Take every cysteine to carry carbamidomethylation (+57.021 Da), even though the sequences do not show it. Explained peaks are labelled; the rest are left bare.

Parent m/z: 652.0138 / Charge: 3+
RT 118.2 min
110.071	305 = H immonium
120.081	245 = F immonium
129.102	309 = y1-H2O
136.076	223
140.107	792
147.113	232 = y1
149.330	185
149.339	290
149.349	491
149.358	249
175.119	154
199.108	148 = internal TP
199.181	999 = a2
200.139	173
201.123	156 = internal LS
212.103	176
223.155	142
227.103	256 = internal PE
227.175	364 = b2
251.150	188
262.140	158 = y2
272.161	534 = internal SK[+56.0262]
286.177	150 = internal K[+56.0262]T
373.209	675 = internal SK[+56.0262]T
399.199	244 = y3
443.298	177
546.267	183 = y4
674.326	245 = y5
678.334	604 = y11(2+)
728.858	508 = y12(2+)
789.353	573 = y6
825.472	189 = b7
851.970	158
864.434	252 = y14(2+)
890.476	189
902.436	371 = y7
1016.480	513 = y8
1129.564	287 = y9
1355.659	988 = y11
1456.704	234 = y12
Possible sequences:
* LLSK[+56.0262]TPELNLDQFHDK (0.85)
* other (0.15)
Modified residues: propionylation on K4 | Calculated monoisotopic mass: 1953.0207 Da | Share of listed intensity explained: 73% | Cleavages seen: 12 of 15 | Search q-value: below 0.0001 | Protein match: Calnexin (CANX, P27824) | Precursor neutral mass: 1953.020 Da

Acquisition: Species in the dataset: Escherichia coli and Homo sapiens. Recorded for this sample: strain: A549; material: cells; treatment: no fixation; dose: 1 mM labeling reagent; time: 30 min labeling; medium: Ham's F-12K with 10% FBS. The protease here was trypsin. Note that the data were acquired on Orbitrap Eclipse with HCD fragmentation.